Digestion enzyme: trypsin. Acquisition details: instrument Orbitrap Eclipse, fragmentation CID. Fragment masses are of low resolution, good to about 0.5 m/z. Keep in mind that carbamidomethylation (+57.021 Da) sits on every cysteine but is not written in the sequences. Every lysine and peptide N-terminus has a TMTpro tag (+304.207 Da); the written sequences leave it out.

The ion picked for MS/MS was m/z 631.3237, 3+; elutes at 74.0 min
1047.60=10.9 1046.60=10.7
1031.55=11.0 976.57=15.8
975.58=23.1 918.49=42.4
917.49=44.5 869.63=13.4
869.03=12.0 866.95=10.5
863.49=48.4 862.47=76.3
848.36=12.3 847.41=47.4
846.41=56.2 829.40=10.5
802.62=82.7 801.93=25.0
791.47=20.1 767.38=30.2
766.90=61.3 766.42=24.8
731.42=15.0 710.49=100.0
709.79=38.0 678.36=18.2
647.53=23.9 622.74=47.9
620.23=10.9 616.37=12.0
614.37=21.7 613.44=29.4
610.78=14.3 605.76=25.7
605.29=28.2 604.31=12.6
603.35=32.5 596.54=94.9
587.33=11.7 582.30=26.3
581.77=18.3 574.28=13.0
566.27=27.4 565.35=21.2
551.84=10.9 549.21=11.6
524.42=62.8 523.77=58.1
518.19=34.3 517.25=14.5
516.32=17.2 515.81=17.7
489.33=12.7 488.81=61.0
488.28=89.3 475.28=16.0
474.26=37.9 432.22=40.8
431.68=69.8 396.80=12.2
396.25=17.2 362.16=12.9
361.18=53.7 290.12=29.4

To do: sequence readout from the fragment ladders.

A precursor at m/z 631.3237 with charge 3+ means a neutral mass of 1890.949 Da.

y series, reading in from the C-terminus, initial value water plus a proton (19.018):
y2 290.12: +271.10 = tentatively D + R, order unknown
y3 361.18: +71.06 = A
y4 474.26: +113.08 = L/I
y5 603.35: +129.09 = E
y6 731.42: +128.07 = Q
y7 846.41: +114.99 = D
y8 917.49: +71.08 = A
What is left from the last y ion to MH+: 974.47 = a stretch that the mass alone does not identify

Series: b; read from: N-terminus; start: a proton (1.007):
b2 549.21: +548.20 = tentatively D + E, or F + P, or L/I + M, or M(+15.99) + P, after taking off the terminal +304.21, order unknown
b3 678.36: +129.15 = E
b4 791.47: +113.11 = L/I
b5 862.47: +71.00 = A
b6 975.58: +113.11 = L/I
b7 1046.60: +71.02 = A

Partial sequence: [548.20]ELALADQELA[271.10]. Read L as L or I.

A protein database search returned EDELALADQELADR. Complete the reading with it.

[TMTpro]-ED accounts for the 548.20 gap (calc. 548.277).
DR accounts for the 271.10 gap (calc. 271.128).
The peptide's calculated mass is 1890.950 Da.

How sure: secure
Assigned peaks:
290.12	y2
361.18	y3
362.16	y3 isotope
474.26	y4
475.28	y4 isotope
515.81	y9^2+
523.77	b7^2+
549.21	b2
581.77	b8^2+
603.35	y5
604.31	y5 isotope
678.36	b3
709.79	b10^2+
731.42	y6
766.42	b11^2+
791.47	b4
801.93	b12^2+
829.40	y7-17
846.41	y7
862.47	b5
863.49	b5 isotope
917.49	y8
975.58	b6
976.57	b6 isotope
1046.60	b7